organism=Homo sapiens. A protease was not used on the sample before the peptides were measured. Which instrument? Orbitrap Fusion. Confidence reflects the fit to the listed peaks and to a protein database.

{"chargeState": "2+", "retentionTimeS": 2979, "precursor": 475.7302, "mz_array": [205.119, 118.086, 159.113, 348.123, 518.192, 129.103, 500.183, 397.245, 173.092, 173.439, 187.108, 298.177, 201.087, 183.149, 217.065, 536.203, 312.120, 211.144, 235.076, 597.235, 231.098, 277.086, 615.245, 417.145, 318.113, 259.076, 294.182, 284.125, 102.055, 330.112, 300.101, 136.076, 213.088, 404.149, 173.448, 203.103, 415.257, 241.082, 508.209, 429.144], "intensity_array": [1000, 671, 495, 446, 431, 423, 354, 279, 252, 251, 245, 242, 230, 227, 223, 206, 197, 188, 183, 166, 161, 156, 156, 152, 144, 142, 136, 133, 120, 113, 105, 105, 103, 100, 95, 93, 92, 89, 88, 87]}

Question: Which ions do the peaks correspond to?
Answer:
y(1) +V	118.086
y(2) +S	205.119
y(4) +PL	415.257
b(2) +AE	201.087
b(3) +M[Oxidation]	348.123
b(5) +ST	536.203
y(2)-H2O	187.108
y(4)-H2O	397.245
b(3)-CH4SO	284.125
b(3)-H2O	330.112
b(4)-H2O	417.145
b(5)-H2O	518.192
b(6)-H2O	615.245
a(2)	173.092
a(5)	508.209
internal-PL-CO	183.149
internal-PL	211.144
internal-M[Oxidation]S-H2O	217.065
internal-M[Oxidation]S	235.076
internal-EM[Oxidation]-H2O	259.076
internal-EM[Oxidation]	277.086
internal-PLS	298.177
immonium E	102.055

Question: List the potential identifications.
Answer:
#1 AEM[Oxidation]STPLSV 99%